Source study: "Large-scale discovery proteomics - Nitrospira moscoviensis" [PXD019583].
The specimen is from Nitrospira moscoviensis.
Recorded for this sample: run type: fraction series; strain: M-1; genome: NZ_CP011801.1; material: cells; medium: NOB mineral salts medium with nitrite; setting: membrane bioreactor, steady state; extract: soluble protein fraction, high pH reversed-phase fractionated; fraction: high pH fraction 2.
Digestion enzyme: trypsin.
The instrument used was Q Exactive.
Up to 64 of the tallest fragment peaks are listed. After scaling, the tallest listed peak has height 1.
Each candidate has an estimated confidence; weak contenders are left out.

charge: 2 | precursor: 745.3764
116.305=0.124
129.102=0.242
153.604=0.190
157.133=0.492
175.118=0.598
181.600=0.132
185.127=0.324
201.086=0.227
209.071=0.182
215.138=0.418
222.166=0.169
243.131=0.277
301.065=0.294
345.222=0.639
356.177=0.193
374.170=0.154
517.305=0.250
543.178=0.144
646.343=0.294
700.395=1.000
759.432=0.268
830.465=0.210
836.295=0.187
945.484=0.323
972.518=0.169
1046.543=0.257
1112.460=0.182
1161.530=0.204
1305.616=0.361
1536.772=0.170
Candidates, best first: {"LAGSDTDAIEQTIR": "99%"}
Modifications: none
Chemical formula: C61H104N18O25
Calculated monoisotopic mass: 1488.7420 Da
Mass error: -2.5 ppm
Explained intensity: 39%
Cleavages seen: 8 of 13
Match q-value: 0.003
Protein match: SnoaL-like domain-containing protein (NITMOv2_4337, A0A0K2GIC2)
Position in protein: 21-34
Organism: Nitrospira moscoviensis
Measured neutral mass: 1488.738 Da
Residues whose order the peaks leave open: L1-A2, G3-D5, Q11-I13
Ions assigned:
a2	157.133
y1	175.118
b2	185.127
y4	517.305
y5	646.343
y6	759.432
y7	830.465
y8	945.484
y9	1046.543
y12	1305.616